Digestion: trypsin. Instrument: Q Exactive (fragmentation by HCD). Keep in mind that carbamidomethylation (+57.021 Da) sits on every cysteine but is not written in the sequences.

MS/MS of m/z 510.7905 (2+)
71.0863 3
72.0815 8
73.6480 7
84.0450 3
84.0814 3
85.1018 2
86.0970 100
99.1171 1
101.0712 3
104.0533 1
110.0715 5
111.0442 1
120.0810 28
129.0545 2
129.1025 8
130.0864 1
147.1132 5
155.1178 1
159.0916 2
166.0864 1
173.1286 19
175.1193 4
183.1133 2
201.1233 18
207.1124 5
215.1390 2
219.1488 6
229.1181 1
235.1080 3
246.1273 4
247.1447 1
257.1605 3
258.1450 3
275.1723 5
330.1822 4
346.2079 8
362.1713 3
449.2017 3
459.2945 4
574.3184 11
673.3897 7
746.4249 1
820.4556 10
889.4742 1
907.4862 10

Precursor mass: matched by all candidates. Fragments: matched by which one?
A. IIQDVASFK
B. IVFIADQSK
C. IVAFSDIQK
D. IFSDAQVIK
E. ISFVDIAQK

The answer is E, ISFVDIAQK. Matched b and y ions: 2 for A, 2 for B, 3 for C, 3 for D and 9 for E.

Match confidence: very high
Annotation:
147.1132  y1
275.1723  y2
346.2079  y3
459.2945  y4
574.3184  y5
673.3897  y6
820.4556  y7
907.4862  y8
201.1233  b2
129.1025  y1-H2O
130.0864  y1-NH3
257.1605  y2-H2O
258.1450  y2-NH3
889.4742  y8-H2O
183.1133  b2-H2O
330.1822  b3-H2O
173.1286  a2
207.1124  internal SF-CO
219.1488  internal FV-CO
229.1181  internal DI
235.1080  internal SF
247.1447  internal FV
362.1713  internal FVD
449.2017  internal SFVD
72.0815  V immonium
84.0450  Q-NH3 immonium
84.0814  K-NH3 immonium
86.0970  L/I immonium
101.0712  Q immonium
120.0810  F immonium